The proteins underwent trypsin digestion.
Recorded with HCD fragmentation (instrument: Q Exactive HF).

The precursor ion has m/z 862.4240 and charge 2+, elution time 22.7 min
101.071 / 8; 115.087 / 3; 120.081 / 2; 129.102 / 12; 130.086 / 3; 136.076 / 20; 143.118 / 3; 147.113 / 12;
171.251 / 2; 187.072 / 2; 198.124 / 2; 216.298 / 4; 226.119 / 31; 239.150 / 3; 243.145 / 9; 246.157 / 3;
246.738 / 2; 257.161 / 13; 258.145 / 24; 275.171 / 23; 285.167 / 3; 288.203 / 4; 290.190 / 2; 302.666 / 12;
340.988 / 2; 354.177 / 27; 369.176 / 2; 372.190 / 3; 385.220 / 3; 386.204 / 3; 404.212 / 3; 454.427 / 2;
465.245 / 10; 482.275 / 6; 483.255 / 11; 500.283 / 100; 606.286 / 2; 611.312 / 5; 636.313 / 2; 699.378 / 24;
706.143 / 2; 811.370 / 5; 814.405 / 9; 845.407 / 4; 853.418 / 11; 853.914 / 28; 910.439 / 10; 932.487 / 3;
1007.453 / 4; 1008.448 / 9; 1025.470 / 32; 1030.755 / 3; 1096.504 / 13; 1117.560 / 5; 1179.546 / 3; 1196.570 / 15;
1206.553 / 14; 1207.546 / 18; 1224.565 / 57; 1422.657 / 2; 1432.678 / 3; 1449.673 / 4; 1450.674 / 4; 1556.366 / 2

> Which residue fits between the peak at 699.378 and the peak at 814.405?
The gap is 115.027, which matches aspartate (D), residue mass 115.027.

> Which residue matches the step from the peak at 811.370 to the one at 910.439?
Delta = 99.069; match: valine (V) (residue mass 99.068).

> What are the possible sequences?
QRESYFVDAQPQQK - confident

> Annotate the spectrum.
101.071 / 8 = a1+; 115.087 / 3 = ?; 120.081 / 2 = imm F; 129.102 / 12 = y1-H2O+; 130.086 / 3 = y1-NH3+; 136.076 / 20 = imm Y; 143.118 / 3 = ?; 147.113 / 12 = y1+;
171.251 / 2 = ?; 187.072 / 2 = DA internal; 198.124 / 2 = QP-CO internal; 216.298 / 4 = ?; 226.119 / 31 = QP internal; 239.150 / 3 = ?; 243.145 / 9 = ?; 246.157 / 3 = ?;
246.738 / 2 = ?; 257.161 / 13 = y2-H2O+; 258.145 / 24 = y2-NH3+; 275.171 / 23 = y2+; 285.167 / 3 = b2+; 288.203 / 4 = ?; 290.190 / 2 = ?; 302.666 / 12 = ?;
340.988 / 2 = ?; 354.177 / 27 = QPQ internal; 369.176 / 2 = ?; 372.190 / 3 = ?; 385.220 / 3 = y3-H2O+; 386.204 / 3 = y3-NH3+; 404.212 / 3 = ?; 454.427 / 2 = ?;
465.245 / 10 = ?; 482.275 / 6 = y4-H2O+; 483.255 / 11 = y4-NH3+; 500.283 / 100 = y4+; 606.286 / 2 = ?; 611.312 / 5 = y5-NH3+; 636.313 / 2 = ?; 699.378 / 24 = y6+;
706.143 / 2 = ?; 811.370 / 5 = b6+; 814.405 / 9 = y7+; 845.407 / 4 = ?; 853.418 / 11 = precursor-H2O++; 853.914 / 28 = precursor-NH3++; 910.439 / 10 = b7+; 932.487 / 3 = ?;
1007.453 / 4 = b8-H2O+; 1008.448 / 9 = b8-NH3+; 1025.470 / 32 = b8+; 1030.755 / 3 = ?; 1096.504 / 13 = b9+; 1117.560 / 5 = ?; 1179.546 / 3 = ?; 1196.570 / 15 = a10+;
1206.553 / 14 = b10-H2O+; 1207.546 / 18 = b10-NH3+; 1224.565 / 57 = b10+; 1422.657 / 2 = y12-NH3+; 1432.678 / 3 = ?; 1449.673 / 4 = b12+; 1450.674 / 4 = b12+ isotope; 1556.366 / 2 = ?

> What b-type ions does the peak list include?
b2, b6, b7, b8, b9, b10 and b12.

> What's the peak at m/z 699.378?
The peak at m/z 699.378 comes from y6+, that is, the last 6 residues (AQPQQK), charge 1+.

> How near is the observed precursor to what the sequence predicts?
+0.5 ppm, based on a calculated m/z of 862.4236.

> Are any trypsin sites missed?
The missed-cleavage count is 1, with no cut after R2.